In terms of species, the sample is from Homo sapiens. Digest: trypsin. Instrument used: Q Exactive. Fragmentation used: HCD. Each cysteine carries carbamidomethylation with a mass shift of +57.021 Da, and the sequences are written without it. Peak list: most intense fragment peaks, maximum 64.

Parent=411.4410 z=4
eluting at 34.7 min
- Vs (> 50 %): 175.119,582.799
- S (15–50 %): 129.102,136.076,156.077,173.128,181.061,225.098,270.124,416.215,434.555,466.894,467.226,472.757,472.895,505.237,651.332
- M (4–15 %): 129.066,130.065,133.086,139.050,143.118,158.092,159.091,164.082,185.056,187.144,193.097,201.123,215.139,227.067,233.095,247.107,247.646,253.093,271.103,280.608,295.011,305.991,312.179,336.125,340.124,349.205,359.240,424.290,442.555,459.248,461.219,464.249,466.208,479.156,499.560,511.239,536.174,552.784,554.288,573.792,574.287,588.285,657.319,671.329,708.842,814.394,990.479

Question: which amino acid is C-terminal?
R, that is, arginine.

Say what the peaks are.
175.119 [y1] | 312.179 [y2] | 459.248 [y3] | 588.285 [y4] | 416.215 [y6++] | 472.757 [y7++] | 554.288 [y8++] | 582.799 [y9++] | 651.332 [y10++] | 434.555 [y10+++] | 708.842 [y11++] | 472.895 [y11+++] | 511.239 [y12+++] | 227.067 [b2] | 479.156 [b4] | 536.174 [b5] | 158.092 [y1-NH3] | 814.394 [y6-NH3] | 464.249 [y7-NH3++] | 573.792 [y9-H2O++] | 574.287 [y9-NH3++] | 173.128 [internal IS-CO] | 201.123 [internal IS] | 225.098 [internal DH-CO] | 253.093 [internal DH] | 136.076 [Imm-Y]

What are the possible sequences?
[Gln->pyro-Glu]-QDDHGYISREFHR (99%)

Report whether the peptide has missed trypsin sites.
1 left uncut: after R9.

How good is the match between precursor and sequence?
The calculated m/z comes out at 411.4394, for an error of +3.9 ppm.

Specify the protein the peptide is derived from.
Alpha-crystallin A chain (CRYAA, P02489), residues 104 to 116.

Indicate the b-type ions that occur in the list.
b2, b4 and b5.